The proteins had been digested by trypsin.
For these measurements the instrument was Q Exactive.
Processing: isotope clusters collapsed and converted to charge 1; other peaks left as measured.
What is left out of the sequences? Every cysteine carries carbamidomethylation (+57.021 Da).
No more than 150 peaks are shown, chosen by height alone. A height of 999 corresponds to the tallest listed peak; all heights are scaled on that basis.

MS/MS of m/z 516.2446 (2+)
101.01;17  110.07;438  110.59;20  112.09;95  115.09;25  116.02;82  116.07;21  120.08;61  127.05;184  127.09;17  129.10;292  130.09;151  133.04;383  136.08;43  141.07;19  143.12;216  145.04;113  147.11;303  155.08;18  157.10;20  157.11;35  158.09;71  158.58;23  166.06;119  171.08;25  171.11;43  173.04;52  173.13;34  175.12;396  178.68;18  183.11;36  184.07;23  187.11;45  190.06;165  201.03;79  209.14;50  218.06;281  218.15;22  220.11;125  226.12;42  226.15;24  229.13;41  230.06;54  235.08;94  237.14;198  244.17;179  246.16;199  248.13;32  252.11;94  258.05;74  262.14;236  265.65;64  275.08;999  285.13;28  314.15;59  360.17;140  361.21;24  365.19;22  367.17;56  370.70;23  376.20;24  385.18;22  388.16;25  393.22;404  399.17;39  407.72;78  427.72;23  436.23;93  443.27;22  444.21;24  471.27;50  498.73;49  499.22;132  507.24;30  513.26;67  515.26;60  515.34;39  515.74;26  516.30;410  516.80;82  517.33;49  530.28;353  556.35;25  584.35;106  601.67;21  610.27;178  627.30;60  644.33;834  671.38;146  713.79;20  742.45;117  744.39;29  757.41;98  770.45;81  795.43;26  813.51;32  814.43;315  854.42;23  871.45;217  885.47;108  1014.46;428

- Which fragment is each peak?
  175.12 [y(1) +R], 246.16 [y(2) +A], 393.22 [y(3) +F], 530.28 [y(4) +H], 265.65 [y(4)^2], 644.33 [y(5) +N], 757.41 [y(6) +I], 814.43 [y(7) +G], 407.72 [y(7)^2], 871.45 [y(8) +G], 436.23 [y(8)^2], 218.06 [b(2) +CG], 275.08 [b(3) +G], 388.16 [b(4) +I], 157.11 [y(1)-H2O], 158.09 [y(1)-NH3], 229.13 [y(2)-NH3], 376.20 [y(3)-NH3], 513.26 [y(4)-NH3], 627.30 [y(5)-NH3], 314.15 [y(5)-NH3^2], 370.70 [y(6)-NH3^2], 854.42 [y(8)-NH3], 427.72 [y(8)-NH3^2], 133.04 [a(1)], 190.06 [a(2)], 360.17 [a(4)], 507.24 [parent-H2O^2], 143.12 [internal-GI-CO], 171.11 [internal-GI], 252.11 [internal-NH], 285.13 [internal-HF], 110.07 [Imm-H], 112.09 [Imm-R-NH3], 120.08 [Imm-F]

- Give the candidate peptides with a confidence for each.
  CGGINHFAR
Est. probability: 99%
Other possibilities: -

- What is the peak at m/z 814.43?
  You are looking at y(7) at m/z 814.43, which corresponds to the last 7 residues (GINHFAR), charge 1+.

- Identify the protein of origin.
  mRNA-binding translational activator (DASC09_053340, A0AAV5QU30, Saccharomycopsis crataegensis), residues 109 to 117.